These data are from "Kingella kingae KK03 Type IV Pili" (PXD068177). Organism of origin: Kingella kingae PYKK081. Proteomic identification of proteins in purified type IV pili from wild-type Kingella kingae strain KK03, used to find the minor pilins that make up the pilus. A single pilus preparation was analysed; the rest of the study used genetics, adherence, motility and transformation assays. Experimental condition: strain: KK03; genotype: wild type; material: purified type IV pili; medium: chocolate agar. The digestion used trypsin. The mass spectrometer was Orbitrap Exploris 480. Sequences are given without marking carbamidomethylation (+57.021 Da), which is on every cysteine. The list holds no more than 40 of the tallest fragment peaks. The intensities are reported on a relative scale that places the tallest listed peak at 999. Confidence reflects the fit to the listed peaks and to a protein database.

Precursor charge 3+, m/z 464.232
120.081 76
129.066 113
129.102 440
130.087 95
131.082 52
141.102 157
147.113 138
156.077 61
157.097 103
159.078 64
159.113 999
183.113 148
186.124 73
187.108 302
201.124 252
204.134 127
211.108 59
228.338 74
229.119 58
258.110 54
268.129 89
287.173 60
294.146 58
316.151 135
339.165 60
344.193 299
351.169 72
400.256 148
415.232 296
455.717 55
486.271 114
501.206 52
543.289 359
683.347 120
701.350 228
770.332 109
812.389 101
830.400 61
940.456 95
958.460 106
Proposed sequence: SVEVGAEGTGAAGTGK
Posterior probability: 90%
Modifications: none | Calculated mass: 1389.6736 Da | Share of listed intensity explained: 74% | Protein: PilA1 (pilA1, B6SE73) | Location: 86-101 | Measured neutral mass: 1389.674 Da
Fragment ions: internal GA = 129.066; y1-H2O = 129.102; y1-NH3 = 130.087; internal GT-CO = 131.082; y1 = 147.113; internal VG = 157.097; internal GT = 159.078; a2 = 159.113; y2-H2O = 186.124; b2 = 187.108; internal VE-CO = 201.124; y2 = 204.134; internal VE-H2O = 211.108; internal VE = 229.119; internal GAE = 258.110; y3-H2O = 287.173; b3 = 316.151; y4-H2O = 344.193; y5-H2O = 415.232; y6-H2O = 486.271; y7-H2O = 543.289; b9-H2O = 812.389; b9 = 830.400; b11 = 958.460